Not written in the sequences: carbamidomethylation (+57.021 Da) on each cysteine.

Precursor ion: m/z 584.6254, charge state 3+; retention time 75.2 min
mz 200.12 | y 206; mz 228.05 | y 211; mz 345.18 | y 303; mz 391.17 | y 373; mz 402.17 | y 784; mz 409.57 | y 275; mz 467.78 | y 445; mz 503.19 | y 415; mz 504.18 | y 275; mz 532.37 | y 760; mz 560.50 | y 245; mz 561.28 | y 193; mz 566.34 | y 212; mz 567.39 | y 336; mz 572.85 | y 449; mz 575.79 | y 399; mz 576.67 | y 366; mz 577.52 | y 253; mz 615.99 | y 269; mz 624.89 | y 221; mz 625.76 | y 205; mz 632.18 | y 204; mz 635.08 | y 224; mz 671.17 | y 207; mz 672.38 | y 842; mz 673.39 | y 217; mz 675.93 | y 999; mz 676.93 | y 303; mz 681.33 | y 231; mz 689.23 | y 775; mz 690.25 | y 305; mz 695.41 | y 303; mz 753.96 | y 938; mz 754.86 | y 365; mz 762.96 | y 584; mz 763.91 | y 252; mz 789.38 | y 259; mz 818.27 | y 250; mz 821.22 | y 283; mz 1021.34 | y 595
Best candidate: NLYIMDALEGETGGIR, probability 0.99
PTMs: none
Molecular formula: C75H122N20O26S
Theoretical neutral mass: 1750.8560 Da
Precursor mass error: -0.9 ppm
Intensity explained: 56%
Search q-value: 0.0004
Stretches of unproven order: N1-L2, M5-A7, G14-I15
Identified fragments:
675.93	b12(2+)
402.17	y4
689.23	y7
532.37	b9(2+)
762.96	y14(2+)
467.78	b8(2+)
503.19	y5
391.17	b3
690.25	y7 13C
695.41	b13-H2O(2+)
345.18	y3
821.22	b7
409.57	y8(2+)
789.38	b15(2+)
818.27	y8
560.50	b10(2+)
681.33	y13(2+)
624.89	y12(2+)
228.05	b2
671.17	y7-H2O
200.12	a2
632.18	y6

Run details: Digested with trypsin. Frag. method: CID. Low-resolution MS/MS; allow 0.5 m/z on fragment masses.